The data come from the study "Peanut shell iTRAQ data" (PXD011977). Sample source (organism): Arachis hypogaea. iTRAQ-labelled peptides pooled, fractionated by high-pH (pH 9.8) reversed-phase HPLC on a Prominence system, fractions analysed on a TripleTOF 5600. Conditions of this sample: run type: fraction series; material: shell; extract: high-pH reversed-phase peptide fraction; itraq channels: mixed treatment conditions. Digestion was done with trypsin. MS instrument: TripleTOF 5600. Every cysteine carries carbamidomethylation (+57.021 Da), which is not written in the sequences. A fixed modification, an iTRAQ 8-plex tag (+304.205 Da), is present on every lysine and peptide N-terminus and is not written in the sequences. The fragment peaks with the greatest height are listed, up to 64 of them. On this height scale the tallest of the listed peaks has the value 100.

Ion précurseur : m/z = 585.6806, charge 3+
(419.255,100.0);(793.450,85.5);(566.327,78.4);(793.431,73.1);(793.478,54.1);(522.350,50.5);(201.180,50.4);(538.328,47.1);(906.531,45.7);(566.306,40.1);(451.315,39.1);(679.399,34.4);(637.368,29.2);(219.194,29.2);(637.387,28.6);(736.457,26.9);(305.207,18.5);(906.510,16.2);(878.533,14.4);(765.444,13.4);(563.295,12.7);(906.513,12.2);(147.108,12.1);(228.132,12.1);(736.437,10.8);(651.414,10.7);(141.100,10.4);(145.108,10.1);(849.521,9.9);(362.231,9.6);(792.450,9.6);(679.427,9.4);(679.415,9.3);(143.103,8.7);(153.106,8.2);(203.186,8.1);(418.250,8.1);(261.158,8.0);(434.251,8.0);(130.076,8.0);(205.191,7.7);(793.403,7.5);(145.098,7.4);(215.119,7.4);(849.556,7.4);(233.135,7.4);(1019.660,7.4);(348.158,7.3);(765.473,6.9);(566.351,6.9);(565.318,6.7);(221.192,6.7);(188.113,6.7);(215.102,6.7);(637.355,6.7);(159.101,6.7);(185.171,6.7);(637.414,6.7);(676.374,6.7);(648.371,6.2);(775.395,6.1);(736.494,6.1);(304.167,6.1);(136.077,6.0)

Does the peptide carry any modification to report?
No, none to report.

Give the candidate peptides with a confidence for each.
NFLNILVDAK, probability 99%

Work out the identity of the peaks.
215.102 -> int VD, 228.132 -> int LN, 261.158 -> int FL, 305.207 -> tag ion, 419.255 -> b1, 451.315 -> y1, 522.350 -> y2, 538.328 -> a2, 566.327 -> b2, 637.387 -> y3, 651.414 -> a3, 679.415 -> b3, 736.457 -> y4, 765.444 -> a4, 793.450 -> b4, 849.521 -> y5, 878.533 -> a5, 906.531 -> b5, 1019.660 -> b6

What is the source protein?
ATP synthase delta chain (Ahy_B01g054294, A0A445ATN6), residues 133 to 142; the same sequence is also encoded elsewhere (other genes: 1).

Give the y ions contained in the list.
y1, y2, y3, y4 and y5.